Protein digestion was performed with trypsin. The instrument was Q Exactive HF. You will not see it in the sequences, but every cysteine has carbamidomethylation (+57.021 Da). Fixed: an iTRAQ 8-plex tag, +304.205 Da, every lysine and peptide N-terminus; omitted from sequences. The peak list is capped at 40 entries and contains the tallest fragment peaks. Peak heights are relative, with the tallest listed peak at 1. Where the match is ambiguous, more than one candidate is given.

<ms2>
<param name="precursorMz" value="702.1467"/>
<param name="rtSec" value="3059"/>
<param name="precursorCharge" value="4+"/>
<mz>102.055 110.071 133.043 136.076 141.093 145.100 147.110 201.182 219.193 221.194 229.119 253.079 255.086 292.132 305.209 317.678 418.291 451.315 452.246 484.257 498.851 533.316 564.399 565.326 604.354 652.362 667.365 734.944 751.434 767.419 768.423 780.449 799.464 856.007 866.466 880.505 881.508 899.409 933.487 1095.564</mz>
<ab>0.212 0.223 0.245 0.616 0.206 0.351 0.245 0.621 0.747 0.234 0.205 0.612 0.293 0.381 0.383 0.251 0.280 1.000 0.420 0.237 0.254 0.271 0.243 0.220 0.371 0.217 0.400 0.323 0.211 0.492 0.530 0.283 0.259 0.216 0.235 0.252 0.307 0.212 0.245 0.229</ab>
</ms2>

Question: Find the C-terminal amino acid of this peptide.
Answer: Lysine, symbol K.

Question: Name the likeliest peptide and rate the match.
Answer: M(+15.99)ISVDTQLEDEIDKLK
Posterior probability: 99%

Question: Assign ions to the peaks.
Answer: 102.055 (imm. E), 305.209 (whole tag), 451.315 (y1), 452.246 (b1), 498.851 (y3^2), 533.316 (y8^3), 564.399 (y2), 565.326 (b2), 652.362 (b3), 734.944 (y7^2), 751.434 (b4), 799.464 (y8^2), 856.007 (y9^2), 866.466 (b5), 1095.564 (b7)

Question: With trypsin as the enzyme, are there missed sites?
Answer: 1; cleavage was missed after K14.

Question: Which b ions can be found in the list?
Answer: b1, b2, b3, b4, b5 and b7.

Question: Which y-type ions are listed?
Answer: y1, y2, y3, y7, y8 and y9.

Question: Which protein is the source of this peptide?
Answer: Uncharacterized protein (C7M84_009863, A0A423T5J3), residues 178 to 193.